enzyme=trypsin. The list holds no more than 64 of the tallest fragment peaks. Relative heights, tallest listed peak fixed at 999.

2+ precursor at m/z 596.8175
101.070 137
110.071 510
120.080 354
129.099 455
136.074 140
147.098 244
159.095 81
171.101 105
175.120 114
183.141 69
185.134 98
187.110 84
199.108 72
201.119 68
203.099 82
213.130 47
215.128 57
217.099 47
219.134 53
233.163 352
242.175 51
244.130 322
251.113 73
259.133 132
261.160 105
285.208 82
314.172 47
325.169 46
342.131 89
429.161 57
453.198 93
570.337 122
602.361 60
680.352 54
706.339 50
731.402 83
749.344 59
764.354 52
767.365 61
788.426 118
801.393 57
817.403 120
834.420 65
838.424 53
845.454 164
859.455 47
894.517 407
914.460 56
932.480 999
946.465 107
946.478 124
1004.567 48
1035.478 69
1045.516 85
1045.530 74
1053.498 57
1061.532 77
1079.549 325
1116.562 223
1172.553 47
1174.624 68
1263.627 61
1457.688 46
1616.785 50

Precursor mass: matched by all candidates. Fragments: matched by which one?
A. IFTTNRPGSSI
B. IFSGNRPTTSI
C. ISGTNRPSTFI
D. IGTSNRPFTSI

Choice B, IFSGNRPTTSI. Matched ions (b and y): 5 for A, 7 for B, 4 for C and 3 for D.

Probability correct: 99%
What each peak is: 120.080: Imm-F; 219.134: y2+; 233.163: a2+; 261.160: b2+; 788.426: y7+; 845.454: y8+; 914.460: y9-H2O+; 932.480: y9+; 1061.532: b10+; 1079.549: y10+